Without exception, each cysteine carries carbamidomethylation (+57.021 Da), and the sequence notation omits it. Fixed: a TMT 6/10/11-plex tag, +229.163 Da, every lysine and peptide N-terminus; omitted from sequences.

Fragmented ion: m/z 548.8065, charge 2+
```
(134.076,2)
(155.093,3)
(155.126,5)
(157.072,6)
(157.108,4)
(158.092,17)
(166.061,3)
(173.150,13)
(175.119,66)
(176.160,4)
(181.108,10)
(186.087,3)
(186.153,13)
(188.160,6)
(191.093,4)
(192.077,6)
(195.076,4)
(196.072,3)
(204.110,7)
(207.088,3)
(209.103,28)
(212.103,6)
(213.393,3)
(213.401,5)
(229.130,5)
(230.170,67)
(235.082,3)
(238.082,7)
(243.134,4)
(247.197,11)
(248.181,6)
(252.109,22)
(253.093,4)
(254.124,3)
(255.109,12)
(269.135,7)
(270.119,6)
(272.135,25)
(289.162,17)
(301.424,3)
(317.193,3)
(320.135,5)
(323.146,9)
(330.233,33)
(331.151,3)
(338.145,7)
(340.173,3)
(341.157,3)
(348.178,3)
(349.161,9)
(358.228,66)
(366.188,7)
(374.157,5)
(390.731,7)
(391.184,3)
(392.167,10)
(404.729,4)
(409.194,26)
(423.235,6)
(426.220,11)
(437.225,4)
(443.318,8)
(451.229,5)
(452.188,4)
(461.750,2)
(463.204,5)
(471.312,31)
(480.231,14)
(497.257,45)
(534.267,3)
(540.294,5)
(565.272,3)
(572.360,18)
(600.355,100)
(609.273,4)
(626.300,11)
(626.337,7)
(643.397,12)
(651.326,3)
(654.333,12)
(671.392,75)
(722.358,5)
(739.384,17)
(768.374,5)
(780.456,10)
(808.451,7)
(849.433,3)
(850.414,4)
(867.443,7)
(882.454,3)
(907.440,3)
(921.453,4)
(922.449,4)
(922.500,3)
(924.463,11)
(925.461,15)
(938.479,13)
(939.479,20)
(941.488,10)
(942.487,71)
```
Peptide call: QLEAHNR
Match confidence: 0.99
Could also be: none close
Mods: only the fixed ones; Formula: C43[13C]4H78N15[15N]O14; Precursor error: -0.3 ppm; Bond coverage: 6 of 6; Source protein: Neurofilament heavy polypeptide (Nefh, P19246); Residues: 115-121; Species: Mus musculus
Fragment matches: 157.108 y1-H2O | 158.092 y1-NH3 | 175.119 y1 | 181.108 AH-CO internal | 209.103 AH internal | 230.170 whole tag | 243.134 LE internal | 252.109 HN internal | 272.135 y2-NH3 | 289.162 y2 | 320.135 EAH-H2O internal | 323.146 AHN internal | 330.233 a1 | 338.145 EAH internal | 358.228 b1 | 404.729 b5²⁺ | 409.194 y3-NH3 | 426.220 y3 | 443.318 a2 | 451.229 LEAH internal | 452.188 EAHN internal | 461.750 b6²⁺ | 471.312 b2 | 480.231 y4-NH3 | 497.257 y4 | 540.294 prec-NH3²⁺ | 572.360 a3 | 600.355 b3 | 609.273 y5-NH3 | 626.300 y5 | 643.397 a4 | 671.392 b4 | 722.358 y6-NH3 | 739.384 y6 | 780.456 a5 | 808.451 b5 | 922.500 b6

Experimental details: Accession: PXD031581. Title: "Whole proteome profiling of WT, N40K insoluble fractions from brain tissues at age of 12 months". The biological material was derived from Mus musculus. The proteins underwent trypsin digestion. Instrument: Q Exactive HF; fragmentation: HCD.